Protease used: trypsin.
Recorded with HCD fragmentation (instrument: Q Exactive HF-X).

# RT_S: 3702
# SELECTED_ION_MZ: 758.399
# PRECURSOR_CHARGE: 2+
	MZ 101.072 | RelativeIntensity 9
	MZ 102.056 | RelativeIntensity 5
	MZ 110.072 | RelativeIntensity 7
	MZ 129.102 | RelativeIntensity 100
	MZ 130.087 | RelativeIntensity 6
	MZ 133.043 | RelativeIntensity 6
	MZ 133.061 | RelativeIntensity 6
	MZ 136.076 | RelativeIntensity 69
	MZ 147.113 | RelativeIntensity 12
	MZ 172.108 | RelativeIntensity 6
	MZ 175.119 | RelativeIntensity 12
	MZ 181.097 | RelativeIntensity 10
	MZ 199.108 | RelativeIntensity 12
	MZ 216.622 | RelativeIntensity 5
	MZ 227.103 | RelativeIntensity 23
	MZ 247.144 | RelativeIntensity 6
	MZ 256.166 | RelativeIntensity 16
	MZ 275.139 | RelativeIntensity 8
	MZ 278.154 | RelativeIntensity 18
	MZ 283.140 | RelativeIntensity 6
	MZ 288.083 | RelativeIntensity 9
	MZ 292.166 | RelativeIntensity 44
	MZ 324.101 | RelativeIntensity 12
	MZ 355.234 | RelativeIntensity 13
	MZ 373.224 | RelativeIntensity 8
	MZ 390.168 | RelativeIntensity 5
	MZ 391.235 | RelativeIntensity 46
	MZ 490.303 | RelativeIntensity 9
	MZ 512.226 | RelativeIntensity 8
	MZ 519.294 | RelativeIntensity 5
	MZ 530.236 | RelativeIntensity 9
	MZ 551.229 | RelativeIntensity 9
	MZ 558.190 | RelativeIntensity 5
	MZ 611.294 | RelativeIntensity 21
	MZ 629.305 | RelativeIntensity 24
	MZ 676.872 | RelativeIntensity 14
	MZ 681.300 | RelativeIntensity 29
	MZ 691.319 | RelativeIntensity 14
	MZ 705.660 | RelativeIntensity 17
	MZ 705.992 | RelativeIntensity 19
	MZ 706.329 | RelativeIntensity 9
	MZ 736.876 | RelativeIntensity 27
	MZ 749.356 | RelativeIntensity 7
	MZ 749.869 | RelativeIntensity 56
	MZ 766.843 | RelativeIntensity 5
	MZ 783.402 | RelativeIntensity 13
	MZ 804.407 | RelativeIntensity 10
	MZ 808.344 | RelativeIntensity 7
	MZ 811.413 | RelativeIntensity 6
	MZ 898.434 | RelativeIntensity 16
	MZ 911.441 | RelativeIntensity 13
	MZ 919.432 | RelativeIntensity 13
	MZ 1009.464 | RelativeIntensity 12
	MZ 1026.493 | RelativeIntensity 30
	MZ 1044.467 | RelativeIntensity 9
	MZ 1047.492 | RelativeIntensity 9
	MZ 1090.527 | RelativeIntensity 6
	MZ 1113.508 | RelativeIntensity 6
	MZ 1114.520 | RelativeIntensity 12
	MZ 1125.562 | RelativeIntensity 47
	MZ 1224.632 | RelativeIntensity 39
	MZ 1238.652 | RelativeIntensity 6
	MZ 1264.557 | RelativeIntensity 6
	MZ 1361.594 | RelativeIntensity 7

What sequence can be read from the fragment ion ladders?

With a charge of 2+, the precursor at m/z 758.399 amounts to 1514.783 Da as a neutral molecule.

y-ion ladder, read starting at the C-terminus, from H2O plus a proton (19.018):
y1 147.113: +128.095 = K
y2 278.154: +131.041 = M
y4 519.294: +241.140 = maybe L/I + Q; order not shown
y6 783.402: +264.108 = maybe T + Y; order not shown
y7 898.434: +115.032 = D
y8 1026.493: +128.059 = Q
y10 1224.632: +198.139 = possibly V + V
What remains between the final y ion and the whole peptide (MH+)? 291.16 = maybe K + Y; order not shown

For the b series, read from the N-terminus and start from a proton (1.007):
b2 292.166: +291.159 = maybe K + Y; order not shown
b3 391.235: +99.069 = V
b4 490.303: +99.068 = V
b 1125.562: +635.259 = an unresolved gap
b 1238.652: +113.090 = L/I
Between the last b ion and the whole peptide (MH+ - H2O): 259.13 = maybe K + M; order not shown

b 1125.562 plus y 519.294 differs from the neutral mass plus two protons by 128.06 = Q

What the steps support is <291.159>VVQD<264.108>QLMK; they leave the rest open. L = Leu or Ile.

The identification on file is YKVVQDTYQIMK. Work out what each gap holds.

- YK: calculated 291.158, observed 291.159
- TY: calculated 264.111, observed 264.108
The whole peptide comes to 1514.780 Da, against 1514.783 measured.

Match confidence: 99%
Annotated peaks: {"immonium Q": 101.07, "y1-H2O": 129.10, "y1-NH3": 130.09, "immonium Y": 136.08, "y1": 147.11, "b2-NH3": 275.14, "y2": 278.15, "b2": 292.17, "b3-H2O": 373.22, "b3": 391.24, "b4": 490.30, "y4": 519.29, "y11++": 676.87, "y6": 783.40, "y7": 898.43, "y8-NH3": 1009.46, "y8": 1026.49, "b9": 1125.56, "y10": 1224.63, "b10": 1238.65}